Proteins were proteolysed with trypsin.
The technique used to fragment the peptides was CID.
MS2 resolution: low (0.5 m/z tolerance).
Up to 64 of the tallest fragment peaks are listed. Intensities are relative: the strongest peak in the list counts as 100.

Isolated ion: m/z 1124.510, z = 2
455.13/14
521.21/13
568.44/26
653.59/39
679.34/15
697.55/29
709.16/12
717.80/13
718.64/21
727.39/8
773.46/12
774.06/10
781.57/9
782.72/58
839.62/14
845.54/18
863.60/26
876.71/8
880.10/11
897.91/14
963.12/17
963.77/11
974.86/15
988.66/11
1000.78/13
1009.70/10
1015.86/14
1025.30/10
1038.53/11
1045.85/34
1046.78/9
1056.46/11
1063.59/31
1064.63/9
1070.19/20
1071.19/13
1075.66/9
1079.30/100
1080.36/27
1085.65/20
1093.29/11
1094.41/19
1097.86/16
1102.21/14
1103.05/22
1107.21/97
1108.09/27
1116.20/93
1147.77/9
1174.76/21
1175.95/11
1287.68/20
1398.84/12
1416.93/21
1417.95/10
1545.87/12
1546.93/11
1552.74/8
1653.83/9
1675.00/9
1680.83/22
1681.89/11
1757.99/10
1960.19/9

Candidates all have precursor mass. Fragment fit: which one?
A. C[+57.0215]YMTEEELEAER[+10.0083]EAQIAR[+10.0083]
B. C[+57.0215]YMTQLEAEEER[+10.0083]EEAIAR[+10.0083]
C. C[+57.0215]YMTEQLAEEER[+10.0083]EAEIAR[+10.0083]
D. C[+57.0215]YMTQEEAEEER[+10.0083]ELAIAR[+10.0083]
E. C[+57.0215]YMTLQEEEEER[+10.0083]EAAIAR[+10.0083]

A = C[+57.0215]YMTEEELEAER[+10.0083]EAQIAR[+10.0083]. Matched ions (b and y): 13 for A, 4 for B, 5 for C, 6 for D and 4 for E.

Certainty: high, 99%
Ion assignments: b_3 at 455.13 | y_5 at 568.44 | y_11^2 at 653.59 | y_6 at 697.55 | y_13^2 at 782.72 | y_7-H2O at 845.54 | y_7 at 863.60 | y_16^2 at 963.12 | b_8-H2O at 1038.53 | b_8 at 1056.46 | y_9 at 1063.59 | y_9+i at 1064.63 | y_10-H2O at 1174.76 | y_10-H2O+i at 1175.95 | y_13-H2O at 1545.87 | y_13-H2O+i at 1546.93 | y_14-H2O at 1675.00 | b_13 at 1680.83 | b_13+i at 1681.89